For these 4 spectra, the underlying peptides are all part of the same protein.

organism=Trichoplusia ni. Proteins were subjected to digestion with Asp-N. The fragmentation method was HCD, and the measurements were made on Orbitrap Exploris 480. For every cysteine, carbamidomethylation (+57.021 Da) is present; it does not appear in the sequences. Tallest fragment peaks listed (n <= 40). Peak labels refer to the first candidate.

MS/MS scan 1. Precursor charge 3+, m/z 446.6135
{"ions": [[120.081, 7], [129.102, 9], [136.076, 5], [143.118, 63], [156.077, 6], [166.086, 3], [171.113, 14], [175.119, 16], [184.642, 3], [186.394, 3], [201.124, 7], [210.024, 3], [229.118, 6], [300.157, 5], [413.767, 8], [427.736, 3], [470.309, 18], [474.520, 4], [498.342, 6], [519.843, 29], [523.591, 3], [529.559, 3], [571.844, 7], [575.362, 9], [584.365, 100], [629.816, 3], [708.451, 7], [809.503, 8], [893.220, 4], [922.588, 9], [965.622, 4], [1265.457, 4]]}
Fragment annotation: 175.119 is y1 +R | 498.342 is y4 +PIL | 413.767 is y7^2+ +TAR | 470.309 is y8^2+ +L | 519.843 is y9^2+ +V | 584.365 is y10^2+ +E | 171.113 is b2 +AV | 300.157 is b3 +E | 708.451 is y6-NH3 | 809.503 is y7-NH3 | 922.588 is y8-NH3 | 575.362 is y10-H2O^2+ | 143.118 is a2 | 201.124 is int(VE-CO) | 229.118 is int(VE)
Peptide: AVEVLTARPILR
Certainty: high

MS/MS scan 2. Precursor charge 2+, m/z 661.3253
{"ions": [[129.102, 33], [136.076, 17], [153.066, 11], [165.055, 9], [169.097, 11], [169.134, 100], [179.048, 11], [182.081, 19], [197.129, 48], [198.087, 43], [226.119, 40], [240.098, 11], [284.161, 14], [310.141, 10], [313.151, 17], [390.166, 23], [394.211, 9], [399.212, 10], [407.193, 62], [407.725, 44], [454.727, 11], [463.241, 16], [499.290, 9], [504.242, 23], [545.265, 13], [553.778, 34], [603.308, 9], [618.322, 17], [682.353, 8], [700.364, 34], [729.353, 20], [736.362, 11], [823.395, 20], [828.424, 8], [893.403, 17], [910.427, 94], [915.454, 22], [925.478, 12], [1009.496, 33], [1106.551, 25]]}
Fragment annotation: 182.081 is y1 +Y | 310.141 is y2 +Q | 407.193 is y3 +P | 736.362 is y6 +KSN | 823.395 is y7 +S | 910.427 is y8 +S | 1009.496 is y9 +V | 1106.551 is y10 +P | 553.778 is y10^2+ | 313.151 is b4 | 915.454 is b10 | 390.166 is y3-NH3 | 893.403 is y8-NH3 | 545.265 is y10-NH3^2+ | 198.087 is b3-H2O | 394.211 is b5-H2O | 169.097 is int(AP) | 169.134 is int(PV-CO) | 197.129 is int(PV) | 226.119 is int(PQ) | 284.161 is int(PVS) | 499.290 is int(PVSSK) | 136.076 is Y immonium
Peptide: GSAPVSSKSNPQY
Certainty: high

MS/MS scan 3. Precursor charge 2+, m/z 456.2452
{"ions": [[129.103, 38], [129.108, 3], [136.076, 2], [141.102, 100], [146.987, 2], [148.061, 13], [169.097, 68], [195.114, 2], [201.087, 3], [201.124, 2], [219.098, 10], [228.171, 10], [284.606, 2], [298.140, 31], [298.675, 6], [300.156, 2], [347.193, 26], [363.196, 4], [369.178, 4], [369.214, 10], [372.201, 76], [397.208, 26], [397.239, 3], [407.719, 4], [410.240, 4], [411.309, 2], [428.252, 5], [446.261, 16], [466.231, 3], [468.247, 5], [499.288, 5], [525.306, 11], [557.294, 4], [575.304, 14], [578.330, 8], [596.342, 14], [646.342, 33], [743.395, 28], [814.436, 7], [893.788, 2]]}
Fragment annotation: 148.061 is y1 +E | 219.098 is y2 +A | 347.193 is y3 +K | 446.261 is y4 +V | 575.304 is y5 +E | 646.342 is y6 +A | 743.395 is y7 +P | 372.201 is y7^2+ | 814.436 is y8 +A | 407.719 is y8^2+ | 169.097 is b2 +PA | 466.231 is b5 +PAE | 201.087 is y2-H2O | 428.252 is y4-H2O | 557.294 is y5-H2O | 363.196 is y7-H2O^2+ | 141.102 is a2 | 228.171 is int(VK) | 298.140 is int(PAE) | 300.156 is int(AEV) | 369.178 is int(APAE) | 397.208 is int(PAEV) | 525.306 is int(PAEVK) | 596.342 is int(PAEVKA)
Peptide: PAPAEVKAE
Certainty: high

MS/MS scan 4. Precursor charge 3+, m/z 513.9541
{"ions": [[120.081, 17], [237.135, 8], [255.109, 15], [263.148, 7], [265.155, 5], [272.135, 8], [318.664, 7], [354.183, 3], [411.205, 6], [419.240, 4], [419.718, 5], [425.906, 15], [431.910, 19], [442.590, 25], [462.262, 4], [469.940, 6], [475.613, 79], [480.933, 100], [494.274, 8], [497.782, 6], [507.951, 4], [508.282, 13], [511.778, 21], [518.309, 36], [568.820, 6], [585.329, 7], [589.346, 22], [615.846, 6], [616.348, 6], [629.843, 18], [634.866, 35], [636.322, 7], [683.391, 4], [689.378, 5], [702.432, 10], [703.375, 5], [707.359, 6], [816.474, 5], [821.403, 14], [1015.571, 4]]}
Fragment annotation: 265.155 is y2 +FV | 518.309 is y4 +PR | 589.346 is y5 +A | 702.432 is y6 +L | 816.474 is y7 +N | 1015.571 is y9 +QA | 634.866 is y11^2+ +PR | 475.613 is y12^3+ +R | 272.135 is b2 +DR | 263.148 is b4^2+ +PR | 419.718 is b7^2+ +QAN | 511.778 is b9^2+ +LA | 255.109 is b2-NH3 | 636.322 is b5-NH3 | 318.664 is b5-NH3^2+ | 707.359 is b6-NH3 | 354.183 is b6-NH3^2+ | 821.403 is b7-NH3 | 411.205 is b7-NH3^2+ | 629.843 is b11-NH3^2+ | 703.375 is b12-NH3^2+ | 507.951 is precursor-H2O^3+ | 120.081 is F immonium
Peptide: DRPRQANLAPRFV
Certainty: high

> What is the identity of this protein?
Protein PRRC2C-like (LOC113493000, A0A7E5VE28).